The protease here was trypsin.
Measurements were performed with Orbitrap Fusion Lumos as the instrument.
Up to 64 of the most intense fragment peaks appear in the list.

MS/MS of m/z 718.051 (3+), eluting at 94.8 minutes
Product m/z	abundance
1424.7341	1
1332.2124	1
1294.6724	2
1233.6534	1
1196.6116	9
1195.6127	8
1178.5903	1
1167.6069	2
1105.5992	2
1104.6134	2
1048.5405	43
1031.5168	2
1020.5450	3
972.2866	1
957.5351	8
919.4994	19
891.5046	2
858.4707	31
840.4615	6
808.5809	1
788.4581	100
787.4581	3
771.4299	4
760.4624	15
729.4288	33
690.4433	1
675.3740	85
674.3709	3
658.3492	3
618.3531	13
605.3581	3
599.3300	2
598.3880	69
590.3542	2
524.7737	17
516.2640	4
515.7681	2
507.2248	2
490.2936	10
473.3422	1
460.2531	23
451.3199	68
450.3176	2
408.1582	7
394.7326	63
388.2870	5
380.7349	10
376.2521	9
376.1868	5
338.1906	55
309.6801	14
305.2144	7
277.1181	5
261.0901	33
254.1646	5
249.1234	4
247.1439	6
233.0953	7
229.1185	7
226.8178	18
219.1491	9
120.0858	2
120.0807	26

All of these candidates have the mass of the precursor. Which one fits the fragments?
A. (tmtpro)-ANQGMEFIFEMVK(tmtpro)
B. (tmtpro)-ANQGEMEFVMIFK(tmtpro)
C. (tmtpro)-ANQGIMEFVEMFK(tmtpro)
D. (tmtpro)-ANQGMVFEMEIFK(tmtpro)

Selected: C, (tmtpro)-ANQGIMEFVEMFK(tmtpro).

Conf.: 0.99
Peaks accounted for: 120.0807 Imm-F, 219.1491 int. FV-28, 229.1185 int. VE, 233.0953 int. ME-28, 247.1439 int. FV, 249.1234 int. EF-28, 261.0901 int. ME, 277.1181 int. EF, 305.2144 whole tag, 376.1868 int. EFV, 376.2521 b1, 408.1582 int. MEF, 451.3199 y1, 490.2936 b2, 507.2248 int. MEFV, 590.3542 a3, 598.3880 y2, 618.3531 b3, 658.3492 b4-17, 675.3740 b4, 729.4288 y3, 760.4624 a5, 771.4299 b5-17, 788.4581 b5, 840.4615 y4-18, 858.4707 y4, 891.5046 a6, 919.4994 b6, 957.5351 y5, 1020.5450 a7, 1031.5168 b7-17, 1048.5405 b7, 1104.6134 y6, 1167.6069 a8, 1178.5903 b8-17, 1195.6127 b8, 1196.6116 b8 isotope, 1233.6534 y7, 1294.6724 b9